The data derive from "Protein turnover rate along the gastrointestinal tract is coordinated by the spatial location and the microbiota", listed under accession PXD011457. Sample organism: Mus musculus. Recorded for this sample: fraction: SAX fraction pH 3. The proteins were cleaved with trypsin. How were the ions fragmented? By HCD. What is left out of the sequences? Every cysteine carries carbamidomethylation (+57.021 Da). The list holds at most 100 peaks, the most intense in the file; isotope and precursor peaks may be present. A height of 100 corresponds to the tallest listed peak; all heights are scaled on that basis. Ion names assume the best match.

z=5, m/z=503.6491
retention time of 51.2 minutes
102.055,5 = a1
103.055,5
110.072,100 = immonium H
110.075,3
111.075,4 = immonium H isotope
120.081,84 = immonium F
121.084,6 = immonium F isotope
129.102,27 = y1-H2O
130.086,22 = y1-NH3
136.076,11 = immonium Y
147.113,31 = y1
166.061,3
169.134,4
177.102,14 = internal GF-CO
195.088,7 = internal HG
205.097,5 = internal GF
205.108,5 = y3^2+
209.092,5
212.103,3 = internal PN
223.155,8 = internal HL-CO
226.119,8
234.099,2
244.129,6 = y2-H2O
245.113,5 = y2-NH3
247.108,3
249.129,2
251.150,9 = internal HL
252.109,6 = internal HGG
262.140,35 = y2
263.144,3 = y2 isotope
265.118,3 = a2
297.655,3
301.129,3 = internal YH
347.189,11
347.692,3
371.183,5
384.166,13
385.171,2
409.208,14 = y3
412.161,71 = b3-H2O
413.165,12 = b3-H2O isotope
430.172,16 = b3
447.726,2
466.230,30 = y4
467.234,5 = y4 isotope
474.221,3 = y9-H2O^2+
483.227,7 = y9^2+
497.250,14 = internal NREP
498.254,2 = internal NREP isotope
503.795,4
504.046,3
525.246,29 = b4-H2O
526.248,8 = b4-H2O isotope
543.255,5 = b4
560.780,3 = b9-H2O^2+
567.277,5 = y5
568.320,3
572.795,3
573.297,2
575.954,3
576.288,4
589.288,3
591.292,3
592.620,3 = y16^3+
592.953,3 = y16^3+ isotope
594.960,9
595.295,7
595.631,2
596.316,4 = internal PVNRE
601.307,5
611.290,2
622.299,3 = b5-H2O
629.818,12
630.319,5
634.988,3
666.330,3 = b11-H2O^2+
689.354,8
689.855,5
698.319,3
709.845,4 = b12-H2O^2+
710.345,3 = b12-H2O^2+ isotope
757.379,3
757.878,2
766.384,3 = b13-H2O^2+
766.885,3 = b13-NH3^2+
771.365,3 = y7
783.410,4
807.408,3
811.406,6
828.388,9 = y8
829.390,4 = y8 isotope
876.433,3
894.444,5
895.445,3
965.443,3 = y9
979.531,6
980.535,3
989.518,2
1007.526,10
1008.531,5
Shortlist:
  EYHLPVNREPNSLHGGFTGFDK [near certain]
Modified residues: none
Formula: C113H164N32O34
Precursor error: +0.1 ppm
Bond coverage: 11 of 21
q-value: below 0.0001
Source protein: Galactose mutarotase (Galm, Q8K157)
Location: 94-115
Protein's organism: Mus musculus
Measured neutral mass: 2513.209 Da